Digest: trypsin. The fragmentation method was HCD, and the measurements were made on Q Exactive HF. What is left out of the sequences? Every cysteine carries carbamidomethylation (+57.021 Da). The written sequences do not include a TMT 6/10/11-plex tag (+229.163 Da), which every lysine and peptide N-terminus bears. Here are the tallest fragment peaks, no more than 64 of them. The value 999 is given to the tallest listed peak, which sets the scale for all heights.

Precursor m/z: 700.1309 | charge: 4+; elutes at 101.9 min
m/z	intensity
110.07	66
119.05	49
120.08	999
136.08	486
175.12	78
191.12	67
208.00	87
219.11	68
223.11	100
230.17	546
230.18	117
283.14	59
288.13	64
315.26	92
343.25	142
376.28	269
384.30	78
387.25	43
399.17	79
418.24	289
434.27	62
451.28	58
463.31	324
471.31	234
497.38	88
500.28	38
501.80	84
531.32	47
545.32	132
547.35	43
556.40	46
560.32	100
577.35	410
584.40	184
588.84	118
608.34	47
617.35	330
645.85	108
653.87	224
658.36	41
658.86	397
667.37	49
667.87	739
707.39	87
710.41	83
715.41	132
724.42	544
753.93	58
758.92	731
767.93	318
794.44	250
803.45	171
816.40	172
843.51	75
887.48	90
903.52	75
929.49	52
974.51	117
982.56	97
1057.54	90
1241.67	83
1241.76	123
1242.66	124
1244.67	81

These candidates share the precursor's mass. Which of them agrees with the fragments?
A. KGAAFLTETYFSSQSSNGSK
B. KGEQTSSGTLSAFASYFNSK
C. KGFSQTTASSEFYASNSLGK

B, that is, KGEQTSSGTLSAFASYFNSK. b and y ions with a match: 2 for A, 15 for B and 2 for C.

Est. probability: 99%
Fragment assignments: 120.08 is F immonium; 136.08 is Y immonium; 191.12 is int. AF-CO; 219.11 is int. AF; 230.17 is cleaved tag; 376.28 is y1; 387.25 is b3 2+; 451.28 is b4 2+; 463.31 is y2; 501.80 is b5 2+; 545.32 is b6 2+; 560.32 is y3-NH3; 577.35 is y3; 588.84 is b7 2+; 608.34 is b8-H2O 2+; 617.35 is b8 2+; 658.86 is b9-H2O 2+; 667.87 is b9 2+; 707.39 is y4-NH3; 715.41 is b10-H2O 2+; 724.42 is y4; 758.92 is b11-H2O 2+; 767.93 is b11 2+; 794.44 is b12-H2O 2+; 803.45 is b12 2+; 887.48 is y5; 974.51 is y6